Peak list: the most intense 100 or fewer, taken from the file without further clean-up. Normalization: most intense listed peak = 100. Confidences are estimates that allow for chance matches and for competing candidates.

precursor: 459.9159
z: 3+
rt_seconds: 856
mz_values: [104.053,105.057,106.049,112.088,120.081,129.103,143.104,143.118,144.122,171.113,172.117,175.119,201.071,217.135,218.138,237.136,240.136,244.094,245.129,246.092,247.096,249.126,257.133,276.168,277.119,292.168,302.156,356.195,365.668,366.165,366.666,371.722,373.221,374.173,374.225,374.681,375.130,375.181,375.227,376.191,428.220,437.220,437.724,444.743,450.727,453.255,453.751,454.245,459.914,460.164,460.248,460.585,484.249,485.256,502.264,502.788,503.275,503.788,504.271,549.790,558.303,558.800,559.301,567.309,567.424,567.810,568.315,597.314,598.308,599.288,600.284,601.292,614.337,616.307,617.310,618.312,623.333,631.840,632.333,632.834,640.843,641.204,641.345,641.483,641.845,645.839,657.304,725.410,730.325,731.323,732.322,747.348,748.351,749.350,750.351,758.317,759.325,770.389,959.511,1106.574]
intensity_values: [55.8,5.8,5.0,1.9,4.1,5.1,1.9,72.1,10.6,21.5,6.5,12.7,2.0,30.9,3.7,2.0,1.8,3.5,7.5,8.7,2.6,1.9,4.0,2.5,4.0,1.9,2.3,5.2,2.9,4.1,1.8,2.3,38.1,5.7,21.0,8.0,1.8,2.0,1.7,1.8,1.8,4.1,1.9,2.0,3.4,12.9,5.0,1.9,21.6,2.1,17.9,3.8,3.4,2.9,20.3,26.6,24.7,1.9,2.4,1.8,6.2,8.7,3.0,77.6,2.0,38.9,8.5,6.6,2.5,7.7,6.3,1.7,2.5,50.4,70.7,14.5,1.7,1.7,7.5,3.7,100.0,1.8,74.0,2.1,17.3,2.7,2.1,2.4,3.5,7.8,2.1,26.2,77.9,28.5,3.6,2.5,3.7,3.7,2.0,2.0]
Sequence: PFEVYKPRGER
Confidence in the match: confident, 99%
Modifications: none
Chemical formula: C63H96N18O17
Error: +4.2 ppm
Intensity explained: 42%
Backbone bonds with an ion: 7 of 10
Protein: Uncharacterized protein (SAMN02745219_02948, A0A1M6KQQ0)
Location: 2-12
Precursor neutral mass: 1376.726 Da
Fragment ions: 175.119 y1+ +R, 614.337 y5+, 371.722 y6++ +K, 453.255 y7++ +Y, 502.788 y8++ +V, 567.309 y9++ +E, 640.843 y10++ +F, 245.129 b2+ +PF, 374.173 b3+ +E, 597.314 y5-NH3+, 725.410 y6-NH3+, 444.743 y7-NH3++, 558.303 y9-H2O++, 558.800 y9-NH3++, 631.840 y10-H2O++, 632.333 y10-NH3++, 217.135 a2+, 454.245 p-NH3+++, 459.914 p+++, 376.191 internal-FEV, 112.088 imm R-NH3, 120.081 imm F, 218.138 a2+ M+1, 460.248 p+++ M+1, 460.585 p+++ M+2, 559.301 y9-NH3++ M+1, 567.810 y9++ M+1, 568.315 y9++ M+2, 632.834 y10-NH3++ M+1, 641.345 y10++ M+1, 641.845 y10++ M+2
Likely interfering peptide: GLMNEPTR/2 at m/z 459.23, with 171.113 b2+, 276.168 y2+, 302.156 b3+, 373.221 y3+, 502.264 y4+, 616.307 y5+, 747.348 y6+

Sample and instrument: Origin (species): Desulfofundulus sp. TPOSR. Recorded for this sample: strain: TPOSR (DSM 110707); genome: GCF_011393055.1; material: cells; treatment: lactate (20 mM) as electron donor; time: mid-exponential phase. Enzyme: trypsin. Fragment spectra were generated by HCD and measured on Orbitrap Exploris 480.